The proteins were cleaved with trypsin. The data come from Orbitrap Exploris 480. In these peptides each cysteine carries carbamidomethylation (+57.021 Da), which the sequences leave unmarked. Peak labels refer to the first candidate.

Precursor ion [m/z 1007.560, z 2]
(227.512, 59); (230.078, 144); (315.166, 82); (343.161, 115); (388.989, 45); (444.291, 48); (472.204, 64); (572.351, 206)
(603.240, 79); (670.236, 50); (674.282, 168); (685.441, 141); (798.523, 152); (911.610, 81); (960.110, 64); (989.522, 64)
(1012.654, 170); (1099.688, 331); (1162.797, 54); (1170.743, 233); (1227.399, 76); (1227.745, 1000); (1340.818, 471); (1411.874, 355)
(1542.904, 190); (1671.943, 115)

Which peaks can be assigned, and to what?
444.291 -> y(4); 572.351 -> y(6); 685.441 -> y(7); 798.523 -> y(8); 911.610 -> y(9); 1012.654 -> y(10); 1099.688 -> y(11); 1170.743 -> y(12); 1227.745 -> y(13); 1340.818 -> y(14); 1411.874 -> y(15); 1542.904 -> y(16); 1671.943 -> y(17); 230.078 -> b(3); 343.161 -> b(4); 472.204 -> b(5); 603.240 -> b(6); 674.282 -> b(7); 315.166 -> a(4)

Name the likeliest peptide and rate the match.
DGGLEMALGASTLLLGAGVIR, probable, 90%

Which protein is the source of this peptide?
TMEM14 protein homolog YJR085C (YJR085C, P47131), residues 51 to 71.